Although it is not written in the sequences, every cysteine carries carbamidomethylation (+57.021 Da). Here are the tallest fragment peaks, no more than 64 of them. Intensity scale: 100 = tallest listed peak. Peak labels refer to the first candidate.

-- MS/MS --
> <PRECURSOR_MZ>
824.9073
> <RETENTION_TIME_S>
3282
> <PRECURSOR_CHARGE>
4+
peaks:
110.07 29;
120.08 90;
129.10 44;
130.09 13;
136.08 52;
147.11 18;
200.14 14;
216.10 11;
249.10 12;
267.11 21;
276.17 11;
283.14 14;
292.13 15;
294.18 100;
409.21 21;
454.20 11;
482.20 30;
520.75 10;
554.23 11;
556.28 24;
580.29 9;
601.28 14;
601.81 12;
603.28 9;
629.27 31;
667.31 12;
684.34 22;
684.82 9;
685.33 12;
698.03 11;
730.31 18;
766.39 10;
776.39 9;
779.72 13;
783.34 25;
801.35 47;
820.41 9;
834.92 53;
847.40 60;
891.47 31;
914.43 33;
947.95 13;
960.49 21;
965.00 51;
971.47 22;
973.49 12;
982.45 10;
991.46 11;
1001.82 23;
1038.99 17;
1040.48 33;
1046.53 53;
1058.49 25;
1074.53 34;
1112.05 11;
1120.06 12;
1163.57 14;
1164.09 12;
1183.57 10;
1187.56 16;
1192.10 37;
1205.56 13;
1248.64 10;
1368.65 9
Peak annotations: 110.07 [imm. H] | 120.08 [imm. F] | 129.10 [y1-18] | 130.09 [y1-17] | 136.08 [imm. Y] | 147.11 [y1] | 216.10 [b2] | 249.10 [internal EH-18] | 267.11 [internal EH] | 276.17 [y2-18] | 292.13 [internal YQ] | 294.18 [y2] | 409.21 [y3] | 454.20 [a4] | 482.20 [b4] | 520.75 [b10-18^2] | 554.23 [internal YQFD] | 556.28 [y4] | 601.28 [a5] | 601.81 [y9^2] | 603.28 [b11^2] | 629.27 [b5] | 667.31 [y5-17] | 684.34 [y5] | 684.82 [b12^2] | 698.03 [y16^3] | 730.31 [b6] | 766.39 [y12^2] | 779.72 [b20^3] | 783.34 [b7-18] | 801.35 [b7] | 820.41 [precursor-18^4] | 834.92 [y13^2] | 847.40 [y6] | 891.47 [y14^2] | 914.43 [b8] | 947.95 [b16^2] | 960.49 [y7] | 965.00 [y15^2] | 971.47 [b9] | 982.45 [b17-18^2] | 991.46 [b17^2] | 1001.82 [b25^3] | 1038.99 [b18-18^2] | 1040.48 [b10-18] | 1046.53 [y16^2] | 1058.49 [b10] | 1074.53 [y8] | 1112.05 [b19^2] | 1120.06 [y17^2] | 1163.57 [y18^2] | 1183.57 [y19-17^2] | 1187.56 [b11-18] | 1192.10 [y19^2] | 1205.56 [b11] | 1248.64 [y20^2]
Proposed sequence: SQEHFTALGSFYFLHESLKNIYQFDFK
Estimated probability: 99%
Mods: none | Theoretical neutral mass: 3295.5978 Da | Intensity explained: 94% | Cleavages seen: 24 of 26 | Protein: Inositol polyphosphate-5-phosphatase A (INPP5A, Q14642) | Location: 97-123 | Taxon: Homo sapiens

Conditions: Organism of origin: Homo sapiens. The peptides result from digestion with trypsin. Frag. method: HCD.